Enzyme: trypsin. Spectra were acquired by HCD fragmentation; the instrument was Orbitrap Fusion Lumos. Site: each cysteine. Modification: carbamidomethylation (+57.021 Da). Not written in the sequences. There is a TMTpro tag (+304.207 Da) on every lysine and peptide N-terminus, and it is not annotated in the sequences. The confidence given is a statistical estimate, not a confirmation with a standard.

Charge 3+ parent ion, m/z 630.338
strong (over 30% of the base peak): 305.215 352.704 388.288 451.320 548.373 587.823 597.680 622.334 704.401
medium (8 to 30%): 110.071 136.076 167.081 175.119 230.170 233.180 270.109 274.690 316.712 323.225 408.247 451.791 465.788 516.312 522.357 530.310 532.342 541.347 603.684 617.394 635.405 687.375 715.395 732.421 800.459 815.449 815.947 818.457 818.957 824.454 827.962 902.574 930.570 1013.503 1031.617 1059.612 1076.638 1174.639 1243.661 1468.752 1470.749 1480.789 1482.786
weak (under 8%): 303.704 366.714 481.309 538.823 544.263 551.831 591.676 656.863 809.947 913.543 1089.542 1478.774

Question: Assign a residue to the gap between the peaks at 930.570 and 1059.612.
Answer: The residue mass of glutamate (E) is 129.043, which matches the gap of 129.042.

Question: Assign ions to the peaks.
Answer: 451.320 is y1 +K | 548.373 is y2 +P | 274.690 is y2++ | 704.401 is b4 | 352.704 is b4++ | 930.570 is b6 +LL | 465.788 is b6++ | 1059.612 is b7 +E | 530.310 is b7++ | 1174.639 is b8 +D | 587.823 is b8++ | 617.394 is y3-H3PO4 | 732.421 is y4-H3PO4 | 366.714 is y4-H3PO4++ | 687.375 is b4-NH3 | 800.459 is b5-NH3 | 913.543 is b6-NH3 | 1243.661 is b9-H3PO4 | 622.334 is b9-H3PO4++ | 902.574 is a6 | 1031.617 is a7 | 597.680 is precursor-H3PO4+++ | 305.215 is tag ion

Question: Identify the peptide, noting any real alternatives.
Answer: RAGDLLEDS[Phospho]PK - secure

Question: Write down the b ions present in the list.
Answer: b4, b6, b7 and b8.